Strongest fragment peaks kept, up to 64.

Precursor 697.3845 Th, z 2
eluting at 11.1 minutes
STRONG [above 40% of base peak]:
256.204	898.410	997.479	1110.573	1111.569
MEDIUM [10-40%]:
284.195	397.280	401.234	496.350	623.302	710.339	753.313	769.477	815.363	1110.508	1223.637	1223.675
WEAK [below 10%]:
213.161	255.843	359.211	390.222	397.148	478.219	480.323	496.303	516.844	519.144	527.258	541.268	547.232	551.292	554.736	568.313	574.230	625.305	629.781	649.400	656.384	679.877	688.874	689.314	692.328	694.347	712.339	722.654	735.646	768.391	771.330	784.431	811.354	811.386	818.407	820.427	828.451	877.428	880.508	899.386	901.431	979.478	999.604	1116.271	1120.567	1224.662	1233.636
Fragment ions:
623.302  y5
710.339  y6
811.386  y7
898.410  y8
997.479  y9
1110.573  y10
1223.637  y11
284.195  b2
397.280  b3
496.350  b4
692.328  y6-H2O
979.478  y9-H2O
256.204  a2
688.874  precursor-NH3++
213.161  IV internal
1111.569  y10 isotope
Sequence: (+57.02)-LLIVSTSPYSEK
Estimated confidence: 0.90
Alternative assignments: none in contention
Modifications: carbamidomethylation on the N-terminus
Molecular formula: C63H104N14O21
Calculated monoisotopic mass: 1392.7500 Da
Share of listed intensity explained: 62%
Bonds covered: 7 of 11
Protein: RuvB-like 2 (Ruvbl2, Q9WTM5)
Organism: Mus musculus
Measured neutral mass: 1392.754 Da

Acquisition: Sample from Mus musculus. Sample details: method: nanoLC-MS/MS, timsTOF Pro. Protease: trypsin.